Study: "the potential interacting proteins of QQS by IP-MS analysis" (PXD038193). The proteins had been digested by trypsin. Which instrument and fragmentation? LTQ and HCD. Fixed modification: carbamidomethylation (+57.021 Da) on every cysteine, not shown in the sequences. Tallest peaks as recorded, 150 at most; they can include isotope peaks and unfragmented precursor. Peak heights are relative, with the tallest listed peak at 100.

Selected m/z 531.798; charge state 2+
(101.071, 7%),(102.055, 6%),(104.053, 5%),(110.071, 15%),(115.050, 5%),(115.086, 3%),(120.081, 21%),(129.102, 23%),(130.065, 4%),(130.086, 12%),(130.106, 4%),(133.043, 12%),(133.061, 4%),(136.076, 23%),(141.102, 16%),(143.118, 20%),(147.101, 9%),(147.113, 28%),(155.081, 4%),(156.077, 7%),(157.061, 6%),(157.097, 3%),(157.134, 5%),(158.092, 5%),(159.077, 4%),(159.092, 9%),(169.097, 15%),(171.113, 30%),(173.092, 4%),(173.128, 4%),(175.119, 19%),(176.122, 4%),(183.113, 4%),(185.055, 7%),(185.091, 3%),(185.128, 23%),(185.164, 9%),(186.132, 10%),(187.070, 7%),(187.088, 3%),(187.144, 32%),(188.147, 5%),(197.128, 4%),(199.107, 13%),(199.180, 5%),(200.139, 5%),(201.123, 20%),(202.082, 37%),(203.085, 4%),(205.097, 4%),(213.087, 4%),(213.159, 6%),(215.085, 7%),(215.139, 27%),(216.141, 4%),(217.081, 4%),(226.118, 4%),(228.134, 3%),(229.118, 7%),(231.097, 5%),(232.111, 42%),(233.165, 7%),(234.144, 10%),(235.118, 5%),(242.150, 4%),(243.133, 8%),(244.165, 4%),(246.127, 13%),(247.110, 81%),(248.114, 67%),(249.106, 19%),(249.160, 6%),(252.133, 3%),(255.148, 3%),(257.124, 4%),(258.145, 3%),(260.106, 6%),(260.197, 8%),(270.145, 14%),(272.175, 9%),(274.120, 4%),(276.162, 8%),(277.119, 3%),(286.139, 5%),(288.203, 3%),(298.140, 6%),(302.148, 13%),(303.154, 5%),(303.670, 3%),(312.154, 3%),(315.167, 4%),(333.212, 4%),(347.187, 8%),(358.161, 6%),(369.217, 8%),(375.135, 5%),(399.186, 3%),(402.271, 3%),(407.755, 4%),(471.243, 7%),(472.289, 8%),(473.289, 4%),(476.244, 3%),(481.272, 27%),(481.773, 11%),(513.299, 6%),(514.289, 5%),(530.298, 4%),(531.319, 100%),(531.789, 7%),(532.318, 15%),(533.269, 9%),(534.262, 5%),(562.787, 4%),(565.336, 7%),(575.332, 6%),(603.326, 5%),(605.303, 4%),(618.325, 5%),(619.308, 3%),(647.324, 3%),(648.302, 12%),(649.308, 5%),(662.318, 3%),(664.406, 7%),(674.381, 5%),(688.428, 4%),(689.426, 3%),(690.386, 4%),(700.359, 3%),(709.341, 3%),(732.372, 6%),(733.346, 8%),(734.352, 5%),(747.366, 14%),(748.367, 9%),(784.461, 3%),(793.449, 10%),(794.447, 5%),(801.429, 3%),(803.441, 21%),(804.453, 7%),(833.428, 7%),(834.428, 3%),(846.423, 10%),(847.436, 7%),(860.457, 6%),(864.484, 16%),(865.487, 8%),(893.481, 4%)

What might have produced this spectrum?
TPAEVYAALK (prob. 99%)

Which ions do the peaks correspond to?
y(1) 147.11 | y(2) 260.20 | y(4) 402.27 | y(5) 565.34 | y(6) 664.41 | y(7) 793.45 | y(8) 864.48 | y(9)(2+) 481.27 | b(2) 199.11 | b(3) 270.15 | b(4) 399.19 | y(1)-18 129.10 | y(1)-17 130.09 | b(3)-18 252.13 | a(2) 171.11 | a(3) 242.15 | Imm-E 102.06 | Imm-Y 136.08 | y(1)-18 13C 130.11 | y(9)(2+) 13C 481.77 | y(7) 13C 794.45 | y(8) 13C 865.49

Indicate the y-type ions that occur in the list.
y1, y2, y4, y5, y6, y7, y8 and y9.